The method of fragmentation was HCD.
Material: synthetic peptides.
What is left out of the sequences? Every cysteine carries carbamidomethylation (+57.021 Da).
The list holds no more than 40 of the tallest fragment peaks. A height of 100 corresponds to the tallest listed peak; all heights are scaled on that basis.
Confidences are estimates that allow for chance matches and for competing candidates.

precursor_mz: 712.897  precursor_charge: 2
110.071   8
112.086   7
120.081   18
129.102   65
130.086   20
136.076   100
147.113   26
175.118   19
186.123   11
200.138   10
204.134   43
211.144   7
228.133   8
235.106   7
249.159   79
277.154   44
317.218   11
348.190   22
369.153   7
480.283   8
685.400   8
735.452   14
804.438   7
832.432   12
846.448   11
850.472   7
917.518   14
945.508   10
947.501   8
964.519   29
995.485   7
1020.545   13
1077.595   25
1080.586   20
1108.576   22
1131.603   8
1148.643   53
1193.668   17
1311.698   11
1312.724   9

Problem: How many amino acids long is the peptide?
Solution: The peptide is 12 residues long.

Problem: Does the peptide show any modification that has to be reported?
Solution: No modification to report.

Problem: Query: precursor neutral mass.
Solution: 1423.779 Da, i.e. (m/z − 1.00728) × 2.

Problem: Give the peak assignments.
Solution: 136.076 immonium Y; 249.159 a2; 129.102 y1-H2O; 1148.643 y10; 277.154 b2; 204.134 y2; 964.519 y8; 147.113 y1; 1077.595 y9; 1108.576 b9; 348.190 b3; 1080.586 a9; 130.086 y1-NH3; 917.518 a8; 735.452 y6; 846.448 b7; 186.123 y2-H2O; 317.218 y3; 1311.698 y11; 945.508 b8; 200.138 internal LN-CO; 228.133 internal LN; 947.501 y8-NH3; 480.283 y4; 1131.603 y10-NH3; 235.106 internal YA; 850.472 y7; 112.086 immonium R-NH3

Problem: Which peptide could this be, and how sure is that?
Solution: {"LYALNDRVYIGK": "confident"}

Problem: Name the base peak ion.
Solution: m/z 136.076 = immonium Y; the immonium ion of tyrosine.

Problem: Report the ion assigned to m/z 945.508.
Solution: That's b8 at m/z 945.508, in other words the first 8 residues (LYALNDRV), charge 1+.

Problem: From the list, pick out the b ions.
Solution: b2, b3, b7, b8 and b9.